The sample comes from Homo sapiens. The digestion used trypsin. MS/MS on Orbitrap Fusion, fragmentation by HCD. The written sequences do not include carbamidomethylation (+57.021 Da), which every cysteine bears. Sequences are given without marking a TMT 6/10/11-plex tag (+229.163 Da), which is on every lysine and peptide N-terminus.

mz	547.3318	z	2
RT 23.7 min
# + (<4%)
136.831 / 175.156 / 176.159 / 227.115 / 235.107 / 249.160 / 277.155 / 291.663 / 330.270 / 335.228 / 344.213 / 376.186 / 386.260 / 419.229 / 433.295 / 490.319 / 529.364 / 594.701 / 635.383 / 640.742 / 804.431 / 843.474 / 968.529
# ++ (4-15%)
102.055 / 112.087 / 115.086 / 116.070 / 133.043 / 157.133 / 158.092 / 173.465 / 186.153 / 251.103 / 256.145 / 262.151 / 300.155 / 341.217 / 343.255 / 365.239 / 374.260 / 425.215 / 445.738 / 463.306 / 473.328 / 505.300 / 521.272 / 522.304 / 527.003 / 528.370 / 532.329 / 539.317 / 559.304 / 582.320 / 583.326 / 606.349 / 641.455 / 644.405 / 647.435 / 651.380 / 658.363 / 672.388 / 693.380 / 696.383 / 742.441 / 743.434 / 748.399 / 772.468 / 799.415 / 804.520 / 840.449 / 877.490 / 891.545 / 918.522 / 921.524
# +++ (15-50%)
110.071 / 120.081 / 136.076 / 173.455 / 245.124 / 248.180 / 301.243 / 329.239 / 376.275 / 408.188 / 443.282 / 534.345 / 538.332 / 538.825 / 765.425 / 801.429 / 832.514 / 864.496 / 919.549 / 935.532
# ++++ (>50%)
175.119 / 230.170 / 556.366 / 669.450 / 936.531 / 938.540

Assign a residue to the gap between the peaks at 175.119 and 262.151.
The gap is 87.032, which matches serine (S), residue mass 87.032.

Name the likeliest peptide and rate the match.
VNLLYSR
Estimated probability: 99%

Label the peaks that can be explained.
b(4)	669.450
intact tag	230.170
b(3)	556.366
y(1)	175.119
y(6)	765.425
b(5)	832.514
immonium Y	136.076
parent-H2O++	538.332
y(2)-NH3	245.124
b(2)	443.282
b(1)	329.239
b(6)	919.549
y(3)-NH3	408.188
a(1)	301.243
a(3)	528.370
y(1)-NH3	158.092
y(5)	651.380
y(3)	425.215
a(4)	641.455
y(6)-NH3	748.399
immonium R-NH3	112.087
y(2)	262.151
a(5)	804.520
y(4)-NH3	521.272
a(6)	891.545
internal YS	251.103
internal NLL	341.217
internal LY	277.155
internal LY-CO	249.160

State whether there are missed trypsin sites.
No missed sites.

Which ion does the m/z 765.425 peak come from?
The signal at m/z 765.425 is annotated y(6): the last 6 residues (NLLYSR), charge 1+.